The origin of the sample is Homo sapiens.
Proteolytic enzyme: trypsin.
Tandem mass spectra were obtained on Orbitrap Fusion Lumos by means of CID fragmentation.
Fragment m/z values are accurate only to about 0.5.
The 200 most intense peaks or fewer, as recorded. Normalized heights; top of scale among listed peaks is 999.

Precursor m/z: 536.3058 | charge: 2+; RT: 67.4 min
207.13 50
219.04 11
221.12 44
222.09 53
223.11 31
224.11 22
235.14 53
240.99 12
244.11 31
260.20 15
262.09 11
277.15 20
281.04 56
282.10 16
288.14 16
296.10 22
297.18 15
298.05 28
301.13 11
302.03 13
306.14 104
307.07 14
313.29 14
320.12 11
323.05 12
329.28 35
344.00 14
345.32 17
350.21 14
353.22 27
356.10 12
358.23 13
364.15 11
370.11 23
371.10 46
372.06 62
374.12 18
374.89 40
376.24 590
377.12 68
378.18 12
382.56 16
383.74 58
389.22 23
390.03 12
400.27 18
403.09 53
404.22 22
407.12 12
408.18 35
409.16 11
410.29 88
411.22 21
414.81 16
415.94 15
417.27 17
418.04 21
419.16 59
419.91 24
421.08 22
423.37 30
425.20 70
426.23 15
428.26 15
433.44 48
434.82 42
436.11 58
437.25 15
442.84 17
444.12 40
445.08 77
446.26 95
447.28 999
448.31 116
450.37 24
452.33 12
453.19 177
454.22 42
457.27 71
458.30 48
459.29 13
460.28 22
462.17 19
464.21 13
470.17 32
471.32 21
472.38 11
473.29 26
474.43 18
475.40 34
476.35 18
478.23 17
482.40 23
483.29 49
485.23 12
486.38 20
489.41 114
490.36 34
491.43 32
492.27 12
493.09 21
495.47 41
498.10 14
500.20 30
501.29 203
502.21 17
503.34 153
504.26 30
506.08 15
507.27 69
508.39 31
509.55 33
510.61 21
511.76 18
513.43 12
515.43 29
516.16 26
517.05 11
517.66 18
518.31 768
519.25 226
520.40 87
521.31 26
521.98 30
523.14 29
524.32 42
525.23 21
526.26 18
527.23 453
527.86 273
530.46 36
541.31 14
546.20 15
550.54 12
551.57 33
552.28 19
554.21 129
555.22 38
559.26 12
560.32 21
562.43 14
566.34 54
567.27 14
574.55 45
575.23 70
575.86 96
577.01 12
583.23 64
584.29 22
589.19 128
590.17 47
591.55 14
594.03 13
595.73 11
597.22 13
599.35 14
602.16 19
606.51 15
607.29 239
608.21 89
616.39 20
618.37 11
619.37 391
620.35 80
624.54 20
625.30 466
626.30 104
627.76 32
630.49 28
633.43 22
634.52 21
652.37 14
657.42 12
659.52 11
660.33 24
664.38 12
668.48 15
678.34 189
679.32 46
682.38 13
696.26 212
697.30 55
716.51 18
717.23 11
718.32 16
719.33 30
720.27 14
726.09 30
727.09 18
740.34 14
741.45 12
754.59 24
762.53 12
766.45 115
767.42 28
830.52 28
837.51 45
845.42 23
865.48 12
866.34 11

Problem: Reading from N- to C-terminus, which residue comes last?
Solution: Lysine, symbol K.

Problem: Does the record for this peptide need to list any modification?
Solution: Yes. Modification(s): a TMT 6/10/11-plex tag on K8.

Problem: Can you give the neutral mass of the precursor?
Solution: Result 1070.597 Da; calc: (m/z − 1.00728) × 2.

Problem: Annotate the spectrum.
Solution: a2 = 207.13, b2 = 235.14, b3 = 306.14, y1 = 376.24, y1 isotope = 377.12, y6-H2O 2+ = 410.29, y2 = 447.28, y2 isotope = 448.31, b4 = 453.19, b4 isotope = 454.22, y3-NH3 = 501.29, y3-NH3 isotope = 502.21, y3 = 518.31, y3 isotope = 519.25, precursor-H2O 2+ = 527.23, b5 = 554.21, b5 isotope = 555.22, b6-H2O = 607.29, b6-H2O isotope = 608.21, y4 = 619.37, y4 isotope = 620.35, b6 = 625.30, b6 isotope = 626.30, b7-H2O = 678.34, b7-H2O isotope = 679.32, b7 = 696.26, b7 isotope = 697.30, y5 = 766.45, y5 isotope = 767.42, y6 = 837.51

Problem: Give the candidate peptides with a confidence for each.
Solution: SFAFTAAK[+229.1629] (very high, 99%)

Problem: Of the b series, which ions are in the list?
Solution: b2, b3, b4, b5, b6 and b7.

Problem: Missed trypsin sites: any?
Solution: There are none.

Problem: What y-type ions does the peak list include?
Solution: y1, y2, y3, y4, y5 and y6.